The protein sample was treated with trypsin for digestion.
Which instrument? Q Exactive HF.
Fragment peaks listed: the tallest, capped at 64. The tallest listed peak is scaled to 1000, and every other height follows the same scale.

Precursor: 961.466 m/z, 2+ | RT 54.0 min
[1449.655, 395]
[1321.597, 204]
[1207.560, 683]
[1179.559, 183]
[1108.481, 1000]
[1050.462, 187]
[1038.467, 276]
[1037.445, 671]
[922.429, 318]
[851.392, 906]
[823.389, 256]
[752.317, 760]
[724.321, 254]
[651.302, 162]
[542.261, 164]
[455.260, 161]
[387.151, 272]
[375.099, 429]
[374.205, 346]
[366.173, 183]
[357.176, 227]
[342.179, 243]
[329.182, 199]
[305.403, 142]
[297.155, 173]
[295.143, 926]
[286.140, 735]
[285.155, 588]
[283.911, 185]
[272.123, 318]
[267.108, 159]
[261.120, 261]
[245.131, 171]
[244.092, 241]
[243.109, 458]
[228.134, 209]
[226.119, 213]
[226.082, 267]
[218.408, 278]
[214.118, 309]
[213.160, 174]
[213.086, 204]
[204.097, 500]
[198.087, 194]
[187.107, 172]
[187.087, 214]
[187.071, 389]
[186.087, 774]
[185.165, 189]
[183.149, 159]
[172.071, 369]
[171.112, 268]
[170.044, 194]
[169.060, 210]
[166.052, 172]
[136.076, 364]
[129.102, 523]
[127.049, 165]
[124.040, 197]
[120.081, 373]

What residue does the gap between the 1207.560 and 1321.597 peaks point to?
Difference 114.037, in line with asparagine (N) (residue mass 114.043).

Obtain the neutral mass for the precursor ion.
1920.917 Da, i.e. (m/z − 1.00728) × 2.

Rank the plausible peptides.
DGVDVEHVADAVNAGVLGNA
ID confidence: 0.99

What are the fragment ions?
y(2) at 204.097; y(3) at 261.120; y(4) at 374.205; b(3) at 272.123; b(4) at 387.151; b(7) at 752.317; b(8) at 851.392; b(9) at 922.429; b(10) at 1037.445; b(11) at 1108.481; b(12) at 1207.560; b(13) at 1321.597; b(15) at 1449.655; y(2)-H2O at 186.087; y(2)-NH3 at 187.071; y(3)-H2O at 243.109; y(3)-NH3 at 244.092; y(4)-NH3 at 357.176; a(7) at 724.321; a(8) at 823.389; a(12) at 1179.559; AGV internal at 228.134; AVN internal at 285.155; VAD internal at 286.140; VNAG internal at 342.179; VEH internal at 366.173

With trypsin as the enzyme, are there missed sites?
No, none.

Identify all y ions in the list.
y2, y3 and y4.

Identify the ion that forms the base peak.
The identity of the m/z 1108.481 peak is b(11): the first 11 residues (DGVDVEHVADA), charge 1+.